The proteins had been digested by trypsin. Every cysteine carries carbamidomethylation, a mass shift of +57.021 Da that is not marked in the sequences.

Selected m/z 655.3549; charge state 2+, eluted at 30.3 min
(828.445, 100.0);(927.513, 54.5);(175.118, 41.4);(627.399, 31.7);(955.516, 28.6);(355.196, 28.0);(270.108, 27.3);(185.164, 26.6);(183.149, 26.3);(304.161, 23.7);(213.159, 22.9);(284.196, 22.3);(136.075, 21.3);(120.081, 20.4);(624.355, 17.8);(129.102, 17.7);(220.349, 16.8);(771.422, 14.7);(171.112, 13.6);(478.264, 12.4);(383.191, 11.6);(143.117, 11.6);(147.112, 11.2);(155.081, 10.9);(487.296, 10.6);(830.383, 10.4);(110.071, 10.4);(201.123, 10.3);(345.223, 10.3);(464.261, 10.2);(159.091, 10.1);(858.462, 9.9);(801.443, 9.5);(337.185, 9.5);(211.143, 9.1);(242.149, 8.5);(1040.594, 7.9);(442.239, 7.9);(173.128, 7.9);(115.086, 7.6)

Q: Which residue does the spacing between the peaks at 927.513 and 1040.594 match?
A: That is a gap of 113.081, so it matches leucine or isoleucine (L/I) (residue mass 113.084).

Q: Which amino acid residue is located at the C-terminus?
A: That is arginine (R).

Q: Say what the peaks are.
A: 110.071 immonium H, 120.081 immonium F, 143.117 internal-IG-CO, 155.081 internal-GP, 171.112 internal-IG, 175.118 y1, 183.149 internal-PI-CO, 185.164 internal-IV-CO, 211.143 internal-PI, 213.159 internal-IV, 242.149 internal-AIG, 270.108 b3, 355.196 a4, 383.191 b4, 464.261 y9++, 487.296 y5, 624.355 y6, 771.422 y7, 828.445 y8, 927.513 y9, 1040.594 y10

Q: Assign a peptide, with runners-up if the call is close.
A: {"DGPIVGFHAIGAR": "99%"}